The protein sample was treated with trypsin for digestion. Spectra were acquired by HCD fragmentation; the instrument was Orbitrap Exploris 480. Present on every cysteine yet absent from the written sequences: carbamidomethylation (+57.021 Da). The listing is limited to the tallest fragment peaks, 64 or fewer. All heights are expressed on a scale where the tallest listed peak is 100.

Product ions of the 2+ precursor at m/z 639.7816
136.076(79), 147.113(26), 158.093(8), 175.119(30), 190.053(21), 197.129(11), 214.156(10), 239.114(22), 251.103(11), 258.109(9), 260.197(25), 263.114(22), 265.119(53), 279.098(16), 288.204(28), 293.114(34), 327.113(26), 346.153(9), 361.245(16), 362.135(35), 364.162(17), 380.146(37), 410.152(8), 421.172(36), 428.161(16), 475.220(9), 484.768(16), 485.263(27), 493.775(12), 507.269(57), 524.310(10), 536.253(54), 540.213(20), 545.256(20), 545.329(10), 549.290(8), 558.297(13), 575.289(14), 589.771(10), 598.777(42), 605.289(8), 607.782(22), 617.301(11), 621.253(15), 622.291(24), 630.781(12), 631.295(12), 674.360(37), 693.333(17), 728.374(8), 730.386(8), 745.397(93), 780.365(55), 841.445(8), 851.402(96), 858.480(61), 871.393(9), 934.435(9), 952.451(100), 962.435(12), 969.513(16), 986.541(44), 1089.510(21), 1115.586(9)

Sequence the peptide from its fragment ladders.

Neutral precursor mass: 1277.549 Da, from m/z 639.7816 at charge 2+.

From a start of water plus a proton (19.018), the y ions read from the C-terminal end:
y1 175.119: +156.101 = R
y ion 507.269: +332.150 = an unresolved gap
y ion 622.291: +115.022 = D
y ion 693.333: +71.042 = A
y ion 780.365: +87.032 = S
y ion 851.402: +71.037 = A
y ion 952.451: +101.049 = T
y ion 1089.510: +137.059 = H
Final y -> MH+: 189.05 = M(+15.99) with the terminal +42.01

b ladder from the N-terminus, baseline proton = 1.007:
b1 190.053: +189.046 = M(+15.99) with the terminal +42.01
b2 327.113: +137.060 = H
b3 428.161: +101.048 = T

What the steps support is (+42.01)-M(+15.99)HTASAD[gap 332.150]R; they leave the rest open.

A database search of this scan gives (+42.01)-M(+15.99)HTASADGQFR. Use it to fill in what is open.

Gap 332.150 -> GQF (332.148)
Whole peptide: calculated 1277.546 Da, measured 1277.549.

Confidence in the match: 99%
Peak labels: 175.119 y1+, 507.269 y4+, 622.291 y5+, 693.333 y6+, 780.365 y7+, 851.402 y8+, 952.451 y9+, 1089.510 y10+, 545.256 y10++, 190.053 b1+, 327.113 b2+, 428.161 b3+, 158.093 y1-NH3+, 934.435 y9-H2O+, 536.253 y10-H2O++, 263.114 b2-CH4SO+, 364.162 b3-CH4SO+, 410.152 b3-H2O+, 607.782 prec-CH4SO++, 630.781 prec-H2O++